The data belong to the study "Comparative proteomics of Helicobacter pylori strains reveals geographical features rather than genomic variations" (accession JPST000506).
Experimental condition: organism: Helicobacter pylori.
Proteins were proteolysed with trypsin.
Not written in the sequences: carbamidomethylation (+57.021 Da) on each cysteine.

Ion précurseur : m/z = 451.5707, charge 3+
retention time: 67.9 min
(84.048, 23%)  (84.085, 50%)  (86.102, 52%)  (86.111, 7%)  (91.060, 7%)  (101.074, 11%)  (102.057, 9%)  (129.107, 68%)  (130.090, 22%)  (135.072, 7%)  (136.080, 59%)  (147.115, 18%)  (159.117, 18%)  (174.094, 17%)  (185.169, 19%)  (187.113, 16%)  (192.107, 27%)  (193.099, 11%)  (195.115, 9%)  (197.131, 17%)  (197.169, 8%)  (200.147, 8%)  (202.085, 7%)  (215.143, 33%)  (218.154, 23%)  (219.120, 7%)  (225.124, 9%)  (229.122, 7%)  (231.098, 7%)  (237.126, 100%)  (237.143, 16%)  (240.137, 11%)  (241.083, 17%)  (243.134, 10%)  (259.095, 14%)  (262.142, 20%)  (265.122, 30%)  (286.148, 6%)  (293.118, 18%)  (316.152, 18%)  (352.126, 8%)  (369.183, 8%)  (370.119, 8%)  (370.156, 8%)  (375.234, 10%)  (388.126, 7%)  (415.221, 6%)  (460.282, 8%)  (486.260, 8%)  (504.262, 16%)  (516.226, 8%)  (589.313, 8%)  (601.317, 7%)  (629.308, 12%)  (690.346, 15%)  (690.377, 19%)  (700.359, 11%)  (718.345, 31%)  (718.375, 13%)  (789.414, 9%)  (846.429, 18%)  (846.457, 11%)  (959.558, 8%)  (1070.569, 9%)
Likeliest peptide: TYEIKEEELAK
Chance of being right: 99%
Mods: none
Backbone bonds with an ion: 8 of 10
Protein: Peptidyl-prolyl cis-trans isomerase (ppiA, O25982)
Protein positions: 7-17
Organism: Helicobacter pylori
Measured neutral mass: 1351.690 Da
Fragment annotation: {"E immonium": 102.057, "y1-NH3": 130.090, "Y immonium": 136.080, "y1": 147.115, "y2": 218.154, "a2": 237.126, "b2": 265.122, "y7-NH3^2": 415.221, "y4": 460.282, "y5": 589.313, "y6-H2O": 700.359, "y6": 718.375, "y7": 846.457, "y8": 959.558, "y9-H2O": 1070.569}